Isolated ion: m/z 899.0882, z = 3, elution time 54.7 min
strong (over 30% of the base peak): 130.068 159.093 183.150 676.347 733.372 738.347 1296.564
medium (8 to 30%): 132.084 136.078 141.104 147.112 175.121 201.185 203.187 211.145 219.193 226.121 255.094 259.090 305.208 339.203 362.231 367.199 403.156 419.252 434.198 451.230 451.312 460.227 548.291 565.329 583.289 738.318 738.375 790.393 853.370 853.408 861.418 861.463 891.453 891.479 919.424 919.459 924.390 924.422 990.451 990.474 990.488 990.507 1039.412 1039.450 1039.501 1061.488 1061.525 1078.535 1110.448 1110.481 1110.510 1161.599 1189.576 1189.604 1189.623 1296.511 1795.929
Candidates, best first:
1. (itraq8)-GGEQGWAAQPIWADADTWFER (99%)
Elemental formula: C116[13C]7H171N32[15N]O36
Calculated mass: 2694.2770 Da
Cleavages seen: 17 of 20
Measured neutral mass: 2694.243 Da
Peaks accounted for: Imm-W at 159.09, y1 at 175.12, internal PI-CO at 183.15, internal PI at 211.15, y3++ at 226.12, internal QPI at 339.20, b1 at 362.23, b2 at 419.25, y3-NH3 at 434.20, y3 at 451.23, b3 at 548.29, internal PIWAD at 583.29, b4 at 676.35, b5 at 733.37, y5 at 738.35, y6 at 853.37, y14++ at 853.41, a6 at 891.45, b6 at 919.46, y7 at 924.42, b7 at 990.49, y8 at 1039.45, b8 at 1061.53, y9 at 1110.48, b9 at 1189.60, y10 at 1296.56

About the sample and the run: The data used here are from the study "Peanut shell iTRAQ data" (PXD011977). Derived from Arachis hypogaea. Recorded for this sample: run type: fraction series; material: shell; extract: high-pH reversed-phase peptide fraction; itraq channels: mixed treatment conditions. Protease for the digest: trypsin. Acquired on TripleTOF 5600.